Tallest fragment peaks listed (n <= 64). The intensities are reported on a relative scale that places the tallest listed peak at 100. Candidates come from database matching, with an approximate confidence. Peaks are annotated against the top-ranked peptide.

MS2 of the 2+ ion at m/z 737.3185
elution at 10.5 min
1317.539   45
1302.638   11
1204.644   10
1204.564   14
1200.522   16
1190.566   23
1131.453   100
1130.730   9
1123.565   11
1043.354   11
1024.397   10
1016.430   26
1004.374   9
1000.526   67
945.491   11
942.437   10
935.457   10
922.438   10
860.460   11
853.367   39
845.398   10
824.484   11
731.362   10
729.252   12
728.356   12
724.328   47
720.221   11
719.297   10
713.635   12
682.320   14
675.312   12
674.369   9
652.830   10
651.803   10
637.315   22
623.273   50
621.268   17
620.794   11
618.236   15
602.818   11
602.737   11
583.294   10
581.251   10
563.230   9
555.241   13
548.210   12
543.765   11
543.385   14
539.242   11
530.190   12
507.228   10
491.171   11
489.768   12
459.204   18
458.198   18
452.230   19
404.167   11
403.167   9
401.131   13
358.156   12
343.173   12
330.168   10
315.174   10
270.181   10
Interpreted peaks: y5 623.273; y6 +T 724.328; y7 +E 853.367; y8 +Y 1016.430; y9 +D 1131.453; y10 +W 1317.539; b2 +(cam)-VW 343.173; b3 +D 458.198; b4 +Y 621.268
Assignment: (cam)-VWDYETGDFER
Assignment confidence: probable
Chemical formula: C66H88N16O23 | Precursor mass error: +1.1 ppm | Matched intensity: 34% | Bond coverage: 6 of 10 | Protein match: Platelet-activating factor acetylhydrolase IB subunit beta (Pafah1b1, P63005) | Observed mass: 1472.622 Da

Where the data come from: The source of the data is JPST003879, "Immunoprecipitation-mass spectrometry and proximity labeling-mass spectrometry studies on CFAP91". This sample is of Mus musculus origin. Recorded for this sample: method: nanoLC-MS/MS, timsTOF Pro. The peptides result from digestion with trypsin.